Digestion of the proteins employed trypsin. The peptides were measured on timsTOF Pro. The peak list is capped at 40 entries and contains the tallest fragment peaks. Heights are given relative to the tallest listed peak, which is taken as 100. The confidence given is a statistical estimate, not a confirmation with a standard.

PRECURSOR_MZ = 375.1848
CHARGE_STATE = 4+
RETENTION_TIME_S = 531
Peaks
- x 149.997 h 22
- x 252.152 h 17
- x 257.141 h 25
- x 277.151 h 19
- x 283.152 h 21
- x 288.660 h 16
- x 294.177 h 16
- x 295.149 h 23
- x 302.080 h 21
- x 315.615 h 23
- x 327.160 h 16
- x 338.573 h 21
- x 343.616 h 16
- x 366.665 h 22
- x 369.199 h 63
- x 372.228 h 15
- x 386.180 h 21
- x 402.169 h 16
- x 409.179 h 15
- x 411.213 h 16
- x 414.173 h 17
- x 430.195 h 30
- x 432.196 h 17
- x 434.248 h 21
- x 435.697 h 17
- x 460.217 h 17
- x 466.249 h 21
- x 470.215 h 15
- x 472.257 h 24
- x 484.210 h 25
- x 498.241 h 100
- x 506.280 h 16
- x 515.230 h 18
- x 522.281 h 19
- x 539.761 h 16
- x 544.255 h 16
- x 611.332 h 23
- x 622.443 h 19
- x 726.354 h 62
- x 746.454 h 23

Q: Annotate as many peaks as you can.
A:
369.199  y3 +GHR
498.241  y4 +E
611.332  y5 +L
726.354  y6 +D
386.180  b3 +THF
515.230  b4 +E
295.149  y2-NH3

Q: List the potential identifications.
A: THFEKEDLEGHR, probability 0.99

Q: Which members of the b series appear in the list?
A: b3 and b4.